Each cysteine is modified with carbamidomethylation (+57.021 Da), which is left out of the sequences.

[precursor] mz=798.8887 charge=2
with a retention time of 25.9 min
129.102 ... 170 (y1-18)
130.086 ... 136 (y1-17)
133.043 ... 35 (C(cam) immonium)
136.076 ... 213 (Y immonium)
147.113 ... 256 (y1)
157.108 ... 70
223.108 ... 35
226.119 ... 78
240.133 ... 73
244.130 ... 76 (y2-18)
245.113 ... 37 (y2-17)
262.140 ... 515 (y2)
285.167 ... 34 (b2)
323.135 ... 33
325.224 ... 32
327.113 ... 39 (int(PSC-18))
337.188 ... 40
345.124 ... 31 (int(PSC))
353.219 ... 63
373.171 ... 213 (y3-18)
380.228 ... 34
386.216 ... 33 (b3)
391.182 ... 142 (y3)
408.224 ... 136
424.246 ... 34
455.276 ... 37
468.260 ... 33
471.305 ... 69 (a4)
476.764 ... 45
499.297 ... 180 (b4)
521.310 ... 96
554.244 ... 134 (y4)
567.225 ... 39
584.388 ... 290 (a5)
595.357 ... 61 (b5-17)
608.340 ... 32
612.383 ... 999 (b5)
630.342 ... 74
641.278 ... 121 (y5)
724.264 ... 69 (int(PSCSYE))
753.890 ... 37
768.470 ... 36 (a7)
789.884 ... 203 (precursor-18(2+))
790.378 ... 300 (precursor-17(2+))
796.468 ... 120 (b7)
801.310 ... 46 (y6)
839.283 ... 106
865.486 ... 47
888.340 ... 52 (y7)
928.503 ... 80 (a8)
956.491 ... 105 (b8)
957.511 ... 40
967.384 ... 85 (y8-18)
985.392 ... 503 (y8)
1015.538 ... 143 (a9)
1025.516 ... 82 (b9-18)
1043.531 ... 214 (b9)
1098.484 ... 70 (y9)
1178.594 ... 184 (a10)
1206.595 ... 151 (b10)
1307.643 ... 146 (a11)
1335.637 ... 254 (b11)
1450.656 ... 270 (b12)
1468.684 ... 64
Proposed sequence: RQTILPSCSYEDK
Chance of being right: 0.99
Modified residues: only the fixed ones; Calculated mass: 1595.7614 Da; Backbone bonds with an ion: 11 of 12; Observed mass: 1595.763 Da; Order taken from the database: R1-Q2

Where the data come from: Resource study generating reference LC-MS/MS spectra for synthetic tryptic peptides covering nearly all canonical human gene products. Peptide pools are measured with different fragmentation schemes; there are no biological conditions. Precursor fragmentation: HCD. Origin: chemical peptide synthesis.